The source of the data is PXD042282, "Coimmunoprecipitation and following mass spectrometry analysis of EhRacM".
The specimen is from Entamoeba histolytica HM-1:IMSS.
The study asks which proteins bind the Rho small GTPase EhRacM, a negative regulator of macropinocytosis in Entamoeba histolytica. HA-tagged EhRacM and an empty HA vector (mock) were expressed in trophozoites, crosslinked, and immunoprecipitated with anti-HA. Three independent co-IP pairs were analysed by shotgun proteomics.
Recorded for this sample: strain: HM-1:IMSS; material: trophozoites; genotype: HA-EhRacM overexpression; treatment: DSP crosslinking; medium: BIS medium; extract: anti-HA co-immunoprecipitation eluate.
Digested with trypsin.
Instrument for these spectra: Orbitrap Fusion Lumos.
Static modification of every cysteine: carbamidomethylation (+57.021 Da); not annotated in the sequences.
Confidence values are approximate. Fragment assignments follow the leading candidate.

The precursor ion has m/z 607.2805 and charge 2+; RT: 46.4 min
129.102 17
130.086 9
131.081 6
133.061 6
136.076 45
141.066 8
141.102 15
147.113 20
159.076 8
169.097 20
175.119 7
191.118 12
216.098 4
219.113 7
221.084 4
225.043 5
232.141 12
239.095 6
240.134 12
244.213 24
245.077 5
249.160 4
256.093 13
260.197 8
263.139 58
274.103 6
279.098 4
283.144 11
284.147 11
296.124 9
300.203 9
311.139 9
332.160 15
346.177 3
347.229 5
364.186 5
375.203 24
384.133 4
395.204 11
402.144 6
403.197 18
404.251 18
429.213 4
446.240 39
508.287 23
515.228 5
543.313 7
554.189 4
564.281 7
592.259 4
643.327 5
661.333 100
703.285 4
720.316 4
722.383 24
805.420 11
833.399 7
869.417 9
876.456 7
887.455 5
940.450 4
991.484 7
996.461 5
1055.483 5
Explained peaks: 175.119 is y1, 232.141 is y2, 395.204 is y3, 508.287 is y4, 722.383 is y6, 869.417 is y7, 940.450 is y8, 1055.483 is y9, 159.076 is b2, 274.103 is b3, 805.420 is y7-CH4SO, 876.456 is y8-CH4SO, 991.484 is y9-CH4SO, 141.066 is b2-H2O, 256.093 is b3-H2O, 131.081 is a2, 136.076 is Imm-Y
Top candidate: GTDAM(+15.99)DVLYGR (secure)
Mods: oxidation on M5
Bonds covered: 8 of 10
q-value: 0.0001
From protein: Dynamin-1-like protein, putative (EHI_013180, C4LX84)
Position in protein: 211-221
Organism: Entamoeba histolytica